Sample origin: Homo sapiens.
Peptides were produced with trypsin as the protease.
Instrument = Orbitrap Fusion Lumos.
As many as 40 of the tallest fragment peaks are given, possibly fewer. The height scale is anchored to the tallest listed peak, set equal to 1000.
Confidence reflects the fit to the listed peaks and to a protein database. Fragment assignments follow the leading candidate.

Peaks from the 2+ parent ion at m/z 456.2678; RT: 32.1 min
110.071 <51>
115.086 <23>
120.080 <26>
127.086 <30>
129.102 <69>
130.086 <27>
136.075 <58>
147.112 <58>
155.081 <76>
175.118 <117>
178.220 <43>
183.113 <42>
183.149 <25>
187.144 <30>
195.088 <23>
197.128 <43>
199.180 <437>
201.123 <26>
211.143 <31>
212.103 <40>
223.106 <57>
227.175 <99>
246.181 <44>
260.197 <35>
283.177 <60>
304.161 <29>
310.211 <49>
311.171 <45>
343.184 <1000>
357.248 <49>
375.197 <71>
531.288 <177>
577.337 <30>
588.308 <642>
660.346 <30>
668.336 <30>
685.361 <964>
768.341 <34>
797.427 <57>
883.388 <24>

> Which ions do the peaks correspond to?
y1+	175.118
y2+	304.161
y3+	375.197
y5+	531.288
y6+	588.308
y7+	685.361
y7++	343.184
b2+	227.175
y7-NH3+	668.336
a2+	199.180
internal-PG-CO	127.086
internal-PG	155.081
internal-IP-CO	183.149
internal-IP	211.143
internal-PGG	212.103
internal-PGGV	311.171

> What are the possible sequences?
IIPGGVAER
Match probability: 99%

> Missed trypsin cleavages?
It has none.

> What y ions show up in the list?
y1, y2, y3, y5, y6 and y7.